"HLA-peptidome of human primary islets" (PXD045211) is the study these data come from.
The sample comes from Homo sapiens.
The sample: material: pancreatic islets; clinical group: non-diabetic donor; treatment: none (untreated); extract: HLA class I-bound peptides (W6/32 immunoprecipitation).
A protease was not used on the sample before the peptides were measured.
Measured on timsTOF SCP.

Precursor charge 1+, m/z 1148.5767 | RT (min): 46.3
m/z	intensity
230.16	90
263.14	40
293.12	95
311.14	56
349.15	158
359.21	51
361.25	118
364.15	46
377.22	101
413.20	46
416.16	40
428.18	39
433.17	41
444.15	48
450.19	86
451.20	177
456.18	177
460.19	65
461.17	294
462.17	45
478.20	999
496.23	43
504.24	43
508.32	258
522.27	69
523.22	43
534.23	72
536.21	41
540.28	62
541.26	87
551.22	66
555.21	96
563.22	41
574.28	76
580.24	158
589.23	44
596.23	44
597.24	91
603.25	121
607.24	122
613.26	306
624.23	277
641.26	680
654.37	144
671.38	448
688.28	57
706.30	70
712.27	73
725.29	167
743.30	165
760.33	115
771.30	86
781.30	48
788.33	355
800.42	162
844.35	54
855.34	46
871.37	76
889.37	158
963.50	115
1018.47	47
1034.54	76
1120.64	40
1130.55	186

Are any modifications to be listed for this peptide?
No, there is none to report.

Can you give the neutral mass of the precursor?
1147.569 Da, from (m/z − 1.00728) × 1.

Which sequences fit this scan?
NAYEYFTKI
Confidence: 99%

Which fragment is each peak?
293.12 (internal YE) | 311.14 (internal YF) | 349.15 (b3) | 359.21 (internal FTK-18) | 361.25 (y3) | 364.15 (internal AYE) | 377.22 (internal FTK) | 450.19 (a4) | 456.18 (internal YEY) | 460.19 (b4-18) | 461.17 (b4-17) | 462.17 (b4-17 M+1) | 478.20 (b4) | 508.32 (y4) | 540.28 (internal YFTK) | 603.25 (internal YEYF) | 613.26 (a5) | 624.23 (b5-17) | 641.26 (b5) | 654.37 (y5-17) | 671.38 (y5) | 760.33 (a6) | 771.30 (b6-17) | 788.33 (b6) | 800.42 (y6) | 871.37 (b7-18) | 889.37 (b7) | 963.50 (y7) | 1034.54 (y8) | 1130.55 (parent-18)

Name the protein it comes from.
Bcl-2 homologous antagonist/killer (BAK1, Q16611), residues 106 to 114.

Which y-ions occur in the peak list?
y3, y4, y5, y6, y7 and y8.